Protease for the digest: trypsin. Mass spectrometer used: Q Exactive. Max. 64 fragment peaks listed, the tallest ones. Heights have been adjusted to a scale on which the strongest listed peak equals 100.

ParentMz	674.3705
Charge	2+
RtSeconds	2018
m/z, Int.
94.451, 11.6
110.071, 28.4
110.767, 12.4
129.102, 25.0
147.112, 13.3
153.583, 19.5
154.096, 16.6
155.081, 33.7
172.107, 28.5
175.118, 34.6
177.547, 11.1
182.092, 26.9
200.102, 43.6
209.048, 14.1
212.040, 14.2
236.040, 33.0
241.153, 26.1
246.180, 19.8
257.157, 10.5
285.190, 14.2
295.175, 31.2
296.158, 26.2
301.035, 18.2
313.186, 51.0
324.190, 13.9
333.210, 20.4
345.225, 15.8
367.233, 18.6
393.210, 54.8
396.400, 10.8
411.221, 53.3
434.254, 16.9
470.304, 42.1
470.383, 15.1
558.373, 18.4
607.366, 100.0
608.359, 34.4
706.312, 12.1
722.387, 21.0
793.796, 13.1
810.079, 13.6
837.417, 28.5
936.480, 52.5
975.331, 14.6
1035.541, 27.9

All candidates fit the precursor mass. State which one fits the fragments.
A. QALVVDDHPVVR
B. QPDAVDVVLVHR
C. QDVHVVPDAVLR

A, QALVVDDHPVVR. For the b and y ions, the match counts are 9 for A, 1 for B and 1 for C.

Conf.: 99%
Identified fragments: immonium H 110.071, a2 172.107, y1 175.118, b2-H2O 182.092, b2 200.102, y2-NH3 257.157, a3 285.190, b3-H2O 295.175, b3-NH3 296.158, b3 313.186, y4 470.304, y5 607.366, y6 722.387, y7 837.417, y8 936.480, y9 1035.541